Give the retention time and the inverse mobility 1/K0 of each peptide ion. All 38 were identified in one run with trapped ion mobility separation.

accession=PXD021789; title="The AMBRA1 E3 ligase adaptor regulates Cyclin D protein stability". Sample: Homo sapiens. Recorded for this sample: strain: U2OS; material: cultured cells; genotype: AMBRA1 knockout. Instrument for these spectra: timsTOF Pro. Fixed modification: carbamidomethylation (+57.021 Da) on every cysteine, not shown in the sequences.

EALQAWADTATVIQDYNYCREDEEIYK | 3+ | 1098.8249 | 28.6 min | 1.107
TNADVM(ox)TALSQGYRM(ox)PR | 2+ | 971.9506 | 22.0 min | 1.141
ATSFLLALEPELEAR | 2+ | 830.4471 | 31.7 min | 1.162
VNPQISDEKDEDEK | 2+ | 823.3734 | 5.4 min | 1.076
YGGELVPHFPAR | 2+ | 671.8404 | 18.4 min | 0.985
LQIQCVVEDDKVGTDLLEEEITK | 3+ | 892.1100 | 29.0 min | 0.997
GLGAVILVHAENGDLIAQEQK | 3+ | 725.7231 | 24.3 min | 1.025
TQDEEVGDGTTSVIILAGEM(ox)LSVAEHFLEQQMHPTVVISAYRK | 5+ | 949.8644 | 47.0 min | 1.113
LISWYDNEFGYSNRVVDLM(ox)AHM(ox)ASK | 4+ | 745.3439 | 24.6 min | 0.975
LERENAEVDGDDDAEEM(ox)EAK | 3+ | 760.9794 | 7.5 min | 0.907
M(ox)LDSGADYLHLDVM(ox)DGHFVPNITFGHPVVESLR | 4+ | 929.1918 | 30.1 min | 1.098
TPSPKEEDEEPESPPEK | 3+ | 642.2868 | 7.1 min | 0.868
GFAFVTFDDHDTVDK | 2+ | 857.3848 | 22.6 min | 1.128
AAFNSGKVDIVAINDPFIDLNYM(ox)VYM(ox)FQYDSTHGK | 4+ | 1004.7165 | 34.8 min | 1.115
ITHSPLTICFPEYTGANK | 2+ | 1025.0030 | 22.8 min | 1.198
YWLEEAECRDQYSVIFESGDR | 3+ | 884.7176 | 25.6 min | 0.981
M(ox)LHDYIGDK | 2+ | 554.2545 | 7.8 min | 0.897
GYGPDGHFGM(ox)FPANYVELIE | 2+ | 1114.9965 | 31.1 min | 1.223
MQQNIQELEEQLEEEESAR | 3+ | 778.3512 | 25.5 min | 1.019
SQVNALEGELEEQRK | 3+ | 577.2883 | 16.2 min | 0.868
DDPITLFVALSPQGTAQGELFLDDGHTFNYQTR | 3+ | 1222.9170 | 37.7 min | 1.146
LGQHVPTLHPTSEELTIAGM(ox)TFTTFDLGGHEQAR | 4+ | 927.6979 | 27.2 min | 1.083
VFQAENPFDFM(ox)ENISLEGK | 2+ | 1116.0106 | 28.4 min | 1.249
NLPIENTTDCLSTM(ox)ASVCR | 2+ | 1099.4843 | 19.9 min | 1.216
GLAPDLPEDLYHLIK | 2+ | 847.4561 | 30.9 min | 1.150
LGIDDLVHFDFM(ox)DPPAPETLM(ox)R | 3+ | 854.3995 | 33.0 min | 0.964
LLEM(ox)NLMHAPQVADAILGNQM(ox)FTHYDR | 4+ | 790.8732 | 28.7 min | 1.035
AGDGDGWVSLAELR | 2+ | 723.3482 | 24.9 min | 1.005
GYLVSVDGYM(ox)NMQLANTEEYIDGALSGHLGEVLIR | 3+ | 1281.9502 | 38.8 min | 1.211
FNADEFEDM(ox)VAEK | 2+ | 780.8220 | 18.8 min | 1.031
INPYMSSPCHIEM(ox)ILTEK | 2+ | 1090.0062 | 24.2 min | 1.262
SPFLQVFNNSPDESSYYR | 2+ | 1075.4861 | 25.3 min | 1.214
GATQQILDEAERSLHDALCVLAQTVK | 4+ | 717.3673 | 44.4 min | 0.895
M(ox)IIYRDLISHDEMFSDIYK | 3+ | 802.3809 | 25.4 min | 0.958
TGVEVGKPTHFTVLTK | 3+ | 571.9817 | 15.5 min | 0.879
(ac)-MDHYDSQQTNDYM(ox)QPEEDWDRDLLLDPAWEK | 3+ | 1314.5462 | 29.8 min | 1.143
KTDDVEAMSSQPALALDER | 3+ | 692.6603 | 18.1 min | 0.882
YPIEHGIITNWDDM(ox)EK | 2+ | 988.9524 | 18.8 min | 1.171